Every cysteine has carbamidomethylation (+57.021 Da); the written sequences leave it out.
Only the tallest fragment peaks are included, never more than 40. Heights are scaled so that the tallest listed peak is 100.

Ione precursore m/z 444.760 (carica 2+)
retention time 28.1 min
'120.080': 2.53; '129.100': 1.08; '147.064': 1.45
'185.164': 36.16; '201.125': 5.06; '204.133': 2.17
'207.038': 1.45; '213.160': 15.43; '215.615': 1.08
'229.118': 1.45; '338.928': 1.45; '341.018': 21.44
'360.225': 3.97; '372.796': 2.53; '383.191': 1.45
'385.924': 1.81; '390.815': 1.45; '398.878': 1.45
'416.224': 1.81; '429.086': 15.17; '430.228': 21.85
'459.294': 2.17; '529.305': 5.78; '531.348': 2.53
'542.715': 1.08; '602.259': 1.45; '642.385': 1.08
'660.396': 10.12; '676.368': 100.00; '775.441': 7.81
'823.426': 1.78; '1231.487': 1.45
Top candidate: LVFVPEGK [90%]
Modifications: none
Molecular formula: C43H69N9O11
Monoisotopic mass: 887.5117 Da
Intensity explained: 72%
Backbone bonds with an ion: 5 of 7
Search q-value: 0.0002
Residues whose order the peaks leave open: P5-E6, G7-K8
Assigned peaks: 676.368 y6; 185.164 a2; 430.228 y4; 213.160 b2; 775.441 y7; 529.305 y5; 360.225 b3; 120.080 imm. F; 204.133 y2; 459.294 b4; 383.191 internal VPEG; 215.615 y4 2+

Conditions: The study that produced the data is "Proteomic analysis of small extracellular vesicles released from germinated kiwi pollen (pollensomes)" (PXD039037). This sample is of Actinidia chinensis origin. Sample details: material: extracellular vesicles from pollen; treatment: germinated pollen; medium: germination medium (10% sucrose, boric acid, calcium nitrate). Proteins were digested with trypsin. Acquisition was done on TripleTOF 6600.